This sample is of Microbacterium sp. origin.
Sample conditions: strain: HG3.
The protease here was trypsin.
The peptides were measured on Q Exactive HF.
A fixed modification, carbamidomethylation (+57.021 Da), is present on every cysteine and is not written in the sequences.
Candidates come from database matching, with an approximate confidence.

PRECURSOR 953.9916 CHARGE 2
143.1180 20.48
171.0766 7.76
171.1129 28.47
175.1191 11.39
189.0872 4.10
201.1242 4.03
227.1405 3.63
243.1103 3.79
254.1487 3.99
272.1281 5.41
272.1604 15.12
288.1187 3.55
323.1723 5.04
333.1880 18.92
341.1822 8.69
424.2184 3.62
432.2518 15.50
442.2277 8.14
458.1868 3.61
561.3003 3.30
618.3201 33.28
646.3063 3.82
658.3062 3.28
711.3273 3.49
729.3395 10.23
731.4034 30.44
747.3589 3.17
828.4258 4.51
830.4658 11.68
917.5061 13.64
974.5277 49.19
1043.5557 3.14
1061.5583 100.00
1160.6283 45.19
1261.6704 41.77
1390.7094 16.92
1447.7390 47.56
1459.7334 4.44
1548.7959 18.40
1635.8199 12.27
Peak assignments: 1061.5583 y_11; 974.5277 y_10; 1447.7390 y_15; 1160.6283 y_12; 1261.6704 y_13; 618.3201 y_6; 731.4034 y_7; 171.1129 b_2; 143.1180 a_2; 333.1880 y_3; 1548.7959 y_16; 1390.7094 y_14; 432.2518 y_4; 272.1604 b_3; 917.5061 y_9; 1635.8199 y_17; 830.4658 y_8; 175.1191 y_1; 729.3395 b_8-H2O; 341.1822 b_4-H2O; 442.2277 b_5-H2O; 171.0766 internal TS-H2O; 189.0872 internal TS; 201.1242 internal VT; 254.1487 b_3-H2O; 646.3063 b_7; 288.1187 internal TGE; 561.3003 y_5; 747.3589 b_8; 1043.5557 y_11-H2O
Best hit: AVTSTGETVSGSVIGEVSAR
Estimated confidence: 99%
Theoretical neutral mass: 1905.9643 Da
Matched intensity: 94%
Cleavages seen: 17 of 19
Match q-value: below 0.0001
Observed mass: 1905.969 Da